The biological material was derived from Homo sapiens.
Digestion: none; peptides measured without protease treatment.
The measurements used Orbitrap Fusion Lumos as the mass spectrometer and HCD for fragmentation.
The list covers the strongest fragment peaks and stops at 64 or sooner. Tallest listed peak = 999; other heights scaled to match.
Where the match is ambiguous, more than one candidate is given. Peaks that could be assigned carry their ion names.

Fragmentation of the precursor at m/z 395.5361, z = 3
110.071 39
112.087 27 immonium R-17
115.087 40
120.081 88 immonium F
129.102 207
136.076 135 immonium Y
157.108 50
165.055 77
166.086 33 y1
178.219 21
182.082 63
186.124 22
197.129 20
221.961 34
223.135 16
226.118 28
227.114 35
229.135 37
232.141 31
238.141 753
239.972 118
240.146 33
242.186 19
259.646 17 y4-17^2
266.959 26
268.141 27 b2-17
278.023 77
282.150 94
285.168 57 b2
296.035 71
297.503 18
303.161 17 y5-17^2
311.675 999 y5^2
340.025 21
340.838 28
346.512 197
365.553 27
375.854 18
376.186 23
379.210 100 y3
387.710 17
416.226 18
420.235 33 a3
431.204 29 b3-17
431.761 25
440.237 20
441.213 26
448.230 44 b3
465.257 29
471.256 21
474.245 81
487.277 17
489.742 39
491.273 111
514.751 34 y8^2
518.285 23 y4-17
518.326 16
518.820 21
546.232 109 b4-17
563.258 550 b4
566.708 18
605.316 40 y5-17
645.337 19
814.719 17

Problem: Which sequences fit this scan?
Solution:
* RQYDSRGRF: 99%

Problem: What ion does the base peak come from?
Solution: The peak at m/z 311.675 is the ion y5^2, which here means the last 5 residues (SRGRF), charge 2+.

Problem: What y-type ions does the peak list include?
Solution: y1, y3, y5 and y8.

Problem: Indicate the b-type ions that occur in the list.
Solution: b2, b3 and b4.